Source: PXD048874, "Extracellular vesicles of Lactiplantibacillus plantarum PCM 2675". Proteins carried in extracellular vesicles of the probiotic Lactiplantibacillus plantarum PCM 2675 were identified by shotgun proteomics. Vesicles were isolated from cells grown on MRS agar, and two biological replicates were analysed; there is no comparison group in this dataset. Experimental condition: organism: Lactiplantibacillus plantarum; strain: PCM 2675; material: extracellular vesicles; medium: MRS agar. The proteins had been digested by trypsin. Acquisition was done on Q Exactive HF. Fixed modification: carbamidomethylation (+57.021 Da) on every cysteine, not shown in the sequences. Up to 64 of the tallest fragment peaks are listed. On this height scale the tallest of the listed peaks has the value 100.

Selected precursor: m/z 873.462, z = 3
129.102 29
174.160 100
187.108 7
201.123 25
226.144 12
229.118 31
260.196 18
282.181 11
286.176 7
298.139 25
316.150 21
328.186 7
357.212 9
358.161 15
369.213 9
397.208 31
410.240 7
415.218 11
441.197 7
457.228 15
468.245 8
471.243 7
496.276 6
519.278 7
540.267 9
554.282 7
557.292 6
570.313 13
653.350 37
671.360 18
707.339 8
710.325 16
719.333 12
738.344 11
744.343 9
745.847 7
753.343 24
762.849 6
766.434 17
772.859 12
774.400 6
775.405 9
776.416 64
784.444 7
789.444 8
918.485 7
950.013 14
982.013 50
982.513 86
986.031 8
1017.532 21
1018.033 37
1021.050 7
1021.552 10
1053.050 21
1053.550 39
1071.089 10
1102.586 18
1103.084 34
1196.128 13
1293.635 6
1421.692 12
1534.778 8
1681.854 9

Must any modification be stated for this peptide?
Yes; oxidation on M15.

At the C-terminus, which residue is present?
Lysine [K].

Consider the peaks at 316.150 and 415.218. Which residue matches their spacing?
The gap amounts to 99.068; the matching residue is valine (V) at residue mass 99.068.

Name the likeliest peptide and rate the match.
1. VESVVAAPALFLQEM(+15.99)VEAAKGSDLK: almost certain, 99%

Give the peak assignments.
129.102,y1-H2O
201.123,a2
229.118,b2
260.196,y2
282.181,internal PAL
286.176,internal SVV
298.139,b3-H2O
316.150,b3
357.212,y3-H2O
397.208,b4-H2O
415.218,b4
496.276,b5-H2O
519.278,y5
789.444,y8
918.485,y9
950.013,y18-CH4SO++
982.013,y18++
982.513,y18++ isotope
1017.532,y19++
1018.033,y19++ isotope
1021.050,y20-CH4SO++
1021.552,y20-CH4SO++ isotope
1053.050,y20++
1053.550,y20++ isotope
1102.586,y21++
1103.084,y21++ isotope
1293.635,y12
1421.692,y13
1534.778,y14
1681.854,y15